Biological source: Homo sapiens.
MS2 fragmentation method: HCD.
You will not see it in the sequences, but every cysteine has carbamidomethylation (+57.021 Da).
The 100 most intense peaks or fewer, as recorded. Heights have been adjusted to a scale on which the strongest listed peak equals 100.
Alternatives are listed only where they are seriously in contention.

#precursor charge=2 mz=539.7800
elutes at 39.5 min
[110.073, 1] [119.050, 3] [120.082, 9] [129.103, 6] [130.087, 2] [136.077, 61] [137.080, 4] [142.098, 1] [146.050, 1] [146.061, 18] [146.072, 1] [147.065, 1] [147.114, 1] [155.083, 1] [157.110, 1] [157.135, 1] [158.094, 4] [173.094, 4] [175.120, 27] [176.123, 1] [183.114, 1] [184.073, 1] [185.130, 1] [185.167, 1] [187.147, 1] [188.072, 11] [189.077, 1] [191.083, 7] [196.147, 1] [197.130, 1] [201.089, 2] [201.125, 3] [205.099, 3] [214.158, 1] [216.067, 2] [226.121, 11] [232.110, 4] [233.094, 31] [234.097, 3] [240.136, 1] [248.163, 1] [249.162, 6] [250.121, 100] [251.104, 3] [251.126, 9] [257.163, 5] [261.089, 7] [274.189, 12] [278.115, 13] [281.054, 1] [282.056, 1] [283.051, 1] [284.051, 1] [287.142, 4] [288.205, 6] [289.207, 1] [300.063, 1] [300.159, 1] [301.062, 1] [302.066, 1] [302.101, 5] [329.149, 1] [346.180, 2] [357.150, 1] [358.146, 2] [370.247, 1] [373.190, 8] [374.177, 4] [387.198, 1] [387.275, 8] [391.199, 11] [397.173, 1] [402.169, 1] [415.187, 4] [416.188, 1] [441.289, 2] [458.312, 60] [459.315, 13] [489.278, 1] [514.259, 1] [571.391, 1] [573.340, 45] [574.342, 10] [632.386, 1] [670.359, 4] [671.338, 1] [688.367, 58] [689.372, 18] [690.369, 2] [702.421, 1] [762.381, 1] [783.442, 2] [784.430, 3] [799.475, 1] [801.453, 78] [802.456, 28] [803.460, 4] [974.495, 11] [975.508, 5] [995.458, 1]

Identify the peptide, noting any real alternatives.
NYLDDALVR
Assignment confidence: fairly confident
Other contenders: none

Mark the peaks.
immonium Y (136.077), immonium Y 13C (137.080), y1-H2O (157.110), internal-AL-CO (157.135), y1-NH3 (158.094), y1 (175.120), y1 13C (176.123), internal-AL (185.130), a2 (250.121), a2 13C (251.126), y2-NH3 (257.163), b2-NH3 (261.089), y2 (274.189), b2 (278.115), internal-DAL (300.159), internal-DDA (302.101), y3-NH3 (370.247), b3-H2O (373.190), b3-NH3 (374.177), y3 (387.275), b3 (391.199), internal-LDDA (415.187), internal-LDDA 13C (416.188), y4-NH3 (441.289), y4 (458.312), y4 13C (459.315), y5 (573.340), y5 13C (574.342), y6-H2O (670.359), y6-NH3 (671.338), y6 (688.367), y6 13C (689.372), y6 13C2 (690.369), y7-H2O (783.442), y7-NH3 (784.430), y7 (801.453), y7 13C (802.456), y7 13C2 (803.460)

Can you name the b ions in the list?
b2 and b3.

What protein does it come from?
Annexin A4 (ANXA4, P09525), residues 164 to 172.

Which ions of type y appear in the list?
y1, y2, y3, y4, y5, y6 and y7.

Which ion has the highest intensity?
mz=250.121; ion=a2; description=the first 2 residues (NY), charge 1+, minus CO